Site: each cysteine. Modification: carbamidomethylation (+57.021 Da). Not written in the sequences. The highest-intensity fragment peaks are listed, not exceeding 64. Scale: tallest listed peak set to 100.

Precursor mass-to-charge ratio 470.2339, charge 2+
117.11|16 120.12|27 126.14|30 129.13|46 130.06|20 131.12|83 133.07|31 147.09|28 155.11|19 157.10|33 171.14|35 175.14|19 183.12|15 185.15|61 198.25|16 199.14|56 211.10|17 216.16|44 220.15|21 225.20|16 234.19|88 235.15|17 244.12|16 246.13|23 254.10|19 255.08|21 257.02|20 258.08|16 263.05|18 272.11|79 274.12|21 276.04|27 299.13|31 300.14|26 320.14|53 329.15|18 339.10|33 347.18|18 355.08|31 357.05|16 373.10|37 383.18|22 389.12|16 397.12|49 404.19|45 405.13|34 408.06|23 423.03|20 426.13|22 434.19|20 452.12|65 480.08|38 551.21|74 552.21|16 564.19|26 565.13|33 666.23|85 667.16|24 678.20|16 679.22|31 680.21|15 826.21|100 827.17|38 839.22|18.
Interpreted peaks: 147.09 [y1 +K]; 234.19 [y2 +S]; 347.18 [y3 +I]; 404.19 [y4 +G]; 551.21 [y5 +F]; 276.04 [y5(2+)]; 666.23 [y6 +D]; 826.21 [y7 +C]; 274.12 [b2 +LC]; 389.12 [b3 +D]; 329.15 [y3-H2O]; 246.13 [a2]; 678.20 [a6]; 120.12 [Imm-F]; 552.21 [y5 13C]; 667.16 [y6 13C]; 827.17 [y7 13C]
Proposed sequence: LCDFGISK
Probability: 99%
PTMs: only the fixed ones; Chemical formula: C41H66N10O13S; Precursor mass error: +0.1 ppm; Share of listed intensity explained: 32%; Backbone bonds with an ion: 7 of 7; Observed mass: 938.453 Da

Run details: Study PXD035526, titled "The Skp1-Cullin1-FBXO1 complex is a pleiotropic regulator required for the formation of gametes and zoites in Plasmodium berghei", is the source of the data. The specimen is from Plasmodium berghei anka. MS2 resolution: low (0.5 m/z tolerance).